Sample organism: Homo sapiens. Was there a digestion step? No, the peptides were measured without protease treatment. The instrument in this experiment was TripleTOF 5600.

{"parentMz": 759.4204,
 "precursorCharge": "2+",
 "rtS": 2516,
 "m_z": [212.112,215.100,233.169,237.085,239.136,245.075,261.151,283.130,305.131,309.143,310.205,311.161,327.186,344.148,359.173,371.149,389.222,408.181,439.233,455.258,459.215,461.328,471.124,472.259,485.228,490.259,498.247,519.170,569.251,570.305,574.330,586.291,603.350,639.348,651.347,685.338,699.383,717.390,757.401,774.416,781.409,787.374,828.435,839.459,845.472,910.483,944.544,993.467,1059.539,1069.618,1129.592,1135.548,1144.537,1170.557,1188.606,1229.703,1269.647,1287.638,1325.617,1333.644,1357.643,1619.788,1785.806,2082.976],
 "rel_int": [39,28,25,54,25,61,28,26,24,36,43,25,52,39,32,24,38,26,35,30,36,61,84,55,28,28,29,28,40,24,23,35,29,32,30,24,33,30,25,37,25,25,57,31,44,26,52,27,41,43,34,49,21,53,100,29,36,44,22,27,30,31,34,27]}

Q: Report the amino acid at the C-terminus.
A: Leucine or isoleucine (L/I).

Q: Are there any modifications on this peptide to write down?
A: No, none.

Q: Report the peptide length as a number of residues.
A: Length: 14 residues.

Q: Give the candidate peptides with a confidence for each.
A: IFQTLNGAVDEVVL, 99%

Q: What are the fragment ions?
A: 574.330 is y5; 1129.592 is y11; 261.151 is b2; 389.222 is b3; 490.259 is b4; 603.350 is b5; 717.390 is b6; 774.416 is b7; 845.472 is b8; 944.544 is b9; 1059.539 is b10; 1188.606 is b11; 1287.638 is b12; 472.259 is b4-H2O; 699.383 is b6-H2O; 757.401 is b7-NH3; 828.435 is b8-NH3; 1170.557 is b11-H2O; 1269.647 is b12-H2O; 233.169 is a2; 344.148 is int(VDE)

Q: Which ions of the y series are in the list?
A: y5 and y11.

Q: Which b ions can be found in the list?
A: b2, b3, b4, b5, b6, b7, b8, b9, b10, b11 and b12.

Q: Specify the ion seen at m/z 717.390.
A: That's b6 at m/z 717.390, in other words the first 6 residues (IFQTLN), charge 1+.